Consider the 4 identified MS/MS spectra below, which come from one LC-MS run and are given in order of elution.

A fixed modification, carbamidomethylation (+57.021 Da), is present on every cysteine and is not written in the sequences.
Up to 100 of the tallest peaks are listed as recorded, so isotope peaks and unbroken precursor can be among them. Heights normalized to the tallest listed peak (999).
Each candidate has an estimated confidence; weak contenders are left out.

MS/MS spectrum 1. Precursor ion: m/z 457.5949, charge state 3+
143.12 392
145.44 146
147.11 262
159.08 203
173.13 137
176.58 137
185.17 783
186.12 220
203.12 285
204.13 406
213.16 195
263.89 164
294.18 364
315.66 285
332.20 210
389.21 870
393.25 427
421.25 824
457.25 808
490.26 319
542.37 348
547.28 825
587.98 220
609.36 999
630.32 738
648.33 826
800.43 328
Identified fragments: y1 +K (147.11) | y2 +G (204.13) | y4 +GA (332.20) | y5 +G (389.21) | y6 +T (490.26) | y7 +G (547.28) | y8 +T (648.33) | b6 (609.36) | y2-H2O (186.12) | y8-H2O (630.32) | y8-H2O 2+ (315.66) | y10-H2O (800.43) | b4-H2O (421.25) | internal-TG (159.08) | internal-LV-CO (185.17) | internal-LV (213.16)
Top hit: EPLVLGITGTGGAGK isolated at M+1 [very strong]
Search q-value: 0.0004 | Order not shown by the fragments: E1-G6, G12-A13

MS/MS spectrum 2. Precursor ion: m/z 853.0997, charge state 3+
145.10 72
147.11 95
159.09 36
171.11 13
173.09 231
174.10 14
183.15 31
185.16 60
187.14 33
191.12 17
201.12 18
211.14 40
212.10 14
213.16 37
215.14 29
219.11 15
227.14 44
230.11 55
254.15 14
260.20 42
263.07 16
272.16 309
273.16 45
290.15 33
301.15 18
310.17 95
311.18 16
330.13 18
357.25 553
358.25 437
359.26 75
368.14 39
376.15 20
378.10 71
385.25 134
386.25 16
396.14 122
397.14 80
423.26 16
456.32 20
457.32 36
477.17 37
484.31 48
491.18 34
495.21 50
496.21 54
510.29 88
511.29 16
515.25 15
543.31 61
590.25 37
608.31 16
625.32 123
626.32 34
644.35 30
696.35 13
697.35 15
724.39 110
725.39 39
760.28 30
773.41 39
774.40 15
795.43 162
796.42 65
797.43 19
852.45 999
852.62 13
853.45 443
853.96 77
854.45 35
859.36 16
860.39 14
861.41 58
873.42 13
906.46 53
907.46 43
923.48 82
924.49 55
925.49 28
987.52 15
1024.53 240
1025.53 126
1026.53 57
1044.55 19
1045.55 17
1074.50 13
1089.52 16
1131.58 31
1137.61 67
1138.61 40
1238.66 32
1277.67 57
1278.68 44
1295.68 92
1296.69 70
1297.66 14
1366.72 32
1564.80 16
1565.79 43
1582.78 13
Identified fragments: y1 +K (147.11) | y2 +Y (310.17) | y3 +L (423.26) | y4 +S (510.29) | y5 +D (625.32) | y6 +V (724.39) | y7 +A (795.43) | y8 +Q (923.48) | y9 +T (1024.53) | y10 +L (1137.61) | y11 +T (1238.66) | y12 +G (1295.68) | y13 +A (1366.72) | y15 +DT (1582.78) | b2 +TA (173.09) | b3 +V (272.16) | b4 +I (385.25) | b5 +V (484.31) | b8 +DDM[Oxidation] (861.41) | b10 +ID (1089.52) | y8-NH3 (906.46) | y12-H2O (1277.67) | y15-H2O (1564.80) | y15-NH3 (1565.79) | b3-H2O (254.15) | b7-H2O (696.35) | a2 (145.10) | a4 (357.25) | a5 (456.32) | internal-AV (171.11) | internal-VI-CO (185.16) | internal-TL-CO (187.14) | internal-SL (201.12) | internal-TQ-H2O (212.10) | internal-VI (213.16) | internal-TL (215.14) | internal-TQ (230.11) | internal-DM[Oxidation] (263.07) | internal-TQA (301.15) | internal-VDD (330.13) | internal-DM[Oxidation]I (376.15) | internal-DDM[Oxidation] (378.10) | internal-VDDM[Oxidation] (477.17) | internal-DDM[Oxidation]I (491.18) | b2 isotope (174.10) | b3 isotope (273.16) | y2 isotope (311.18) | b4 isotope (386.25) | y4 isotope (511.29) | y5 isotope (626.32) | b7-H2O isotope (697.35) | y6 isotope (725.39) | y8-NH3 isotope (907.46) | y9 isotope (1025.53) | y10 isotope (1138.61) | y12-H2O isotope (1278.68) | y12 isotope (1296.69)
Top hit: TAVIVDDM[Oxidation]IDTAGTLTQAVDSLYK isolated at M+1 [very strong]
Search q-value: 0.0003 | Order not shown by the fragments: T1-A2, D6-M8

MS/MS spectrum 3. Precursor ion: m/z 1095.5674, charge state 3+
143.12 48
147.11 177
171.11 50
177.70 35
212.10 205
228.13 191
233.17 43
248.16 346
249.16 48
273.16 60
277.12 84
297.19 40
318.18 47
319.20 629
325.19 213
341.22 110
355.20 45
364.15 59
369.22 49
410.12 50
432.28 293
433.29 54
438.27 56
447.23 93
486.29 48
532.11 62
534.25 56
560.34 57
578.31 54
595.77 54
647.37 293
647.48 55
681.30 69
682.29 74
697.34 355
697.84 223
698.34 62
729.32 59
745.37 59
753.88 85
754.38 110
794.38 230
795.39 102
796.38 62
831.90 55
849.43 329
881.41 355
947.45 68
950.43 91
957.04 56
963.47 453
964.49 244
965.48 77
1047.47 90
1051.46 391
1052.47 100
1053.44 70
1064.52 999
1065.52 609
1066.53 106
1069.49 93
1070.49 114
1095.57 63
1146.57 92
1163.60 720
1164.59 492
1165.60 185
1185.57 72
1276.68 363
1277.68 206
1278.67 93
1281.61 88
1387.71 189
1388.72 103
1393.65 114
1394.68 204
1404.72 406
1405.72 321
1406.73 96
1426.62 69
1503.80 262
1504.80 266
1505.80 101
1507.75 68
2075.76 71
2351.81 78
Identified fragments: y1 +K (147.11) | y2 +T (248.16) | y3 +A (319.20) | y4 +I (432.28) | y5 +Q (560.34) | y6 +S (647.37) | y8 +SD (849.43) | y9 +N (963.47) | y10 +T (1064.52) | y11 +V (1163.60) | y12 +L (1276.68) | y14 +VQ (1503.80) | b2 +AV (171.11) | b3 +F (318.18) | b4 +E (447.23) | b6 +SM[Oxidation] (681.30) | b7 +L (794.38) | b8 +S (881.41) | b10 +ST (1069.49) | y7-NH3 (745.37) | y11-NH3 (1146.57) | y13-NH3 (1387.71) | b9-H2O (950.43) | a2 (143.12) | internal-PN (212.10) | internal-NI (228.13) | internal-FE (277.12) | internal-PNI (325.19) | internal-NIL (341.22) | internal-FES (364.15) | internal-PNIL (438.27) | y2 isotope (249.16) | y4 isotope (433.29) | y10 isotope (1065.52) | y10 2nd isotope (1066.53) | b10 isotope (1070.49) | y11 isotope (1164.59) | y11 2nd isotope (1165.60) | y12 isotope (1277.68) | y13-NH3 isotope (1388.72) | y14 isotope (1504.80) | y14 2nd isotope (1505.80)
Top hit: AVFESM[Oxidation]LSSTPNILSSVVQLVTNSDSQIATK isolated at M+2 [very strong]
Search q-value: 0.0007 | Order not shown by the fragments: A1-V2, S5-M6, S9-T10, P11-V17, V18-Q19, S24-D25

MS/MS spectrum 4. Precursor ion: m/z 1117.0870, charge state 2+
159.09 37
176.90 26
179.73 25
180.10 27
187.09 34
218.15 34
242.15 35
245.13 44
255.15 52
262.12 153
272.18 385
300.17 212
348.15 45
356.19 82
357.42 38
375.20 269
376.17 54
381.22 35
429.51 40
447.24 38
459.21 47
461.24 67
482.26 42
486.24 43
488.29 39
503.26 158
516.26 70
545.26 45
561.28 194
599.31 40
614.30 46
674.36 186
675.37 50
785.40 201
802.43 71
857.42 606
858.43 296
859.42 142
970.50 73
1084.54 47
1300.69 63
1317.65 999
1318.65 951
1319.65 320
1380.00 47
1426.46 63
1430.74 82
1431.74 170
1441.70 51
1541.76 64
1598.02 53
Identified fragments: y2 +AK (218.15) | y3 +Y (381.22) | y4 +T (482.26) | y7 +PFM (857.42) | y11 (1317.65) | y12 +I (1430.74) | b2 +WI (300.17) | b3 +F (447.24) | b4 +N (561.28) | b5 +L (674.36) | b6 +Q (802.43) | y13-NH3 (1541.76) | b6-NH3 (785.40) | a2 (272.18) | internal-LQ (242.15) | internal-PF (245.13) | internal-FN (262.12) | internal-PSY (348.15) | internal-NLQ (356.19) | internal-IFN (375.20) | internal-PFM (376.17) | internal-IPSY (461.24) | internal-IFNL (488.29) | internal-FNLQ (503.26) | imm. W (159.09) | b5 isotope (675.37) | y7 isotope (858.43) | y11 isotope (1318.65) | y11 2nd isotope (1319.65) | y12 isotope (1431.74)
Top hit: WIFNLQIPSYLPFMTYAK isolated at M+1 [very strong]
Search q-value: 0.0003 | Order not shown by the fragments: W1-I2, P8-L11, P12-M14, A17-K18

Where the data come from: Experimental condition: organism: Bdellovibrio bacteriovorus; material: cells; extract: whole cell extract; method: Q Exactive, HCD, 120 min gradient. Digestion was done with trypsin. The technique used to fragment the peptides was HCD.